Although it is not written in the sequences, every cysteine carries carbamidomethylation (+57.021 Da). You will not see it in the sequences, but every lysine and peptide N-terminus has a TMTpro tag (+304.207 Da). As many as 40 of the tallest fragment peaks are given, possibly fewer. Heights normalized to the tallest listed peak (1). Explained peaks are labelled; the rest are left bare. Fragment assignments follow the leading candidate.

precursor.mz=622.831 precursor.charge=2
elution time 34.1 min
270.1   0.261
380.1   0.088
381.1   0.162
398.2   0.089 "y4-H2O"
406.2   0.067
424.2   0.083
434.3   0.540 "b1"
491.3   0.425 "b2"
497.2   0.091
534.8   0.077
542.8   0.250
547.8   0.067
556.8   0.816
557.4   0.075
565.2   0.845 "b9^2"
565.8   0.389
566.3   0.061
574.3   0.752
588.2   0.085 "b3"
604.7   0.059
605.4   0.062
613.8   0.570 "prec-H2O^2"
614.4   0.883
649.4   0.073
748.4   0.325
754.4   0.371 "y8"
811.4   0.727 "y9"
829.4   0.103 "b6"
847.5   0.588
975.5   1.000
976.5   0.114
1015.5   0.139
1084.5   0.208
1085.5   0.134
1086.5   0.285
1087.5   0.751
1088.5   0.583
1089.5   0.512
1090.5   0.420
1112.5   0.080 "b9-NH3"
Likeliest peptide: EGPPGSSGRP, 0.99
Calculated mass: 1243.6482 Da
Explained intensity: 29%
Precursor neutral mass: 1243.647 Da
Stretches of unproven order: P4-S6, S7-R9

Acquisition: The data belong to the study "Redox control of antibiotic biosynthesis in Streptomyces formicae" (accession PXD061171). Sample from Streptomyces formicae. The sample: material: whole-cell biomass; medium: SFM agar; time: 5 days growth. Peptides were produced with trypsin as the protease. Spectra were acquired by CID fragmentation; the instrument was Orbitrap Eclipse. Low-resolution MS/MS; allow 0.5 m/z on fragment masses.